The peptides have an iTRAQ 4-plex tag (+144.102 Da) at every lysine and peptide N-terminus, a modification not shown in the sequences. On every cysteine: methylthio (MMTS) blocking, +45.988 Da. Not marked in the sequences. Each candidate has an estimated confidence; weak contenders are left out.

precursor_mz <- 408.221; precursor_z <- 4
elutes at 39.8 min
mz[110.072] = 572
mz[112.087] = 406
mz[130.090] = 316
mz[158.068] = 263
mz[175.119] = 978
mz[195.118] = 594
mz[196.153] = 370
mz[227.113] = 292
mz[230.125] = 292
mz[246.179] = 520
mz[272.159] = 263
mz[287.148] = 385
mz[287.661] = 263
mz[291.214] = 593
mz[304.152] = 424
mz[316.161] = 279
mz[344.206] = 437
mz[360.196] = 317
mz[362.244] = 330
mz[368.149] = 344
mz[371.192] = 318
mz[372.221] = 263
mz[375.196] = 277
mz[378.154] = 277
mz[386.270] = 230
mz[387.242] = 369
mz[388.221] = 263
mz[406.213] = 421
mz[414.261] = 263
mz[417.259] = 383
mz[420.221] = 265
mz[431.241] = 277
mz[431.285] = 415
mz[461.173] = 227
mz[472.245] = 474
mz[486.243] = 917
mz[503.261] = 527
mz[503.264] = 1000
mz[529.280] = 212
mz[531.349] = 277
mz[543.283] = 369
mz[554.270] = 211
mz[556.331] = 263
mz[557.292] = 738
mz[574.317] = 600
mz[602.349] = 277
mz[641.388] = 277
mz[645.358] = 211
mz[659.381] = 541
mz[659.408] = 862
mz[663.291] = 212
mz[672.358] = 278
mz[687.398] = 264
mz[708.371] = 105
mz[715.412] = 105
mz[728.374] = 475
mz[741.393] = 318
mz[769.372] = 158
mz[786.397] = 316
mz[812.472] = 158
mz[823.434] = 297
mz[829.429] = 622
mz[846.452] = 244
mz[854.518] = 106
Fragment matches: y1 +R = 175.119 | y7 = 846.452 | y8(2+) +P = 472.245 | b3 +SRD = 503.264 | b4 +A = 574.317 | b4(2+) = 287.661 | b5 +L = 687.398 | b5(2+) = 344.206 | b9(2+) = 529.280 | b12(2+) +RLE = 728.374 | y4-NH3 = 556.331 | y7-NH3 = 829.429 | b3-NH3 = 486.243 | b4-NH3 = 557.292 | a5 = 659.408 | R-NH3 immonium = 112.087
Peptide: SRDALPTGDRLER (very high)
Mods: only the fixed ones
Calculated monoisotopic mass: 1628.8716 Da
Intensity explained: 37%
Bonds covered: 6 of 12
Protein: Beta-hexosaminidase (nagZ, A0A2W1KNC4)
Location: 308-320
Neutral mass: 1628.855 Da

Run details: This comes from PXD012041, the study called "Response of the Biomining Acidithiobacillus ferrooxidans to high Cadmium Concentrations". The biological source of the sample is Acidithiobacillus ferrooxidans ATCC 53993. Proteolysis was carried out with trypsin. These spectra were measured on TripleTOF 5600.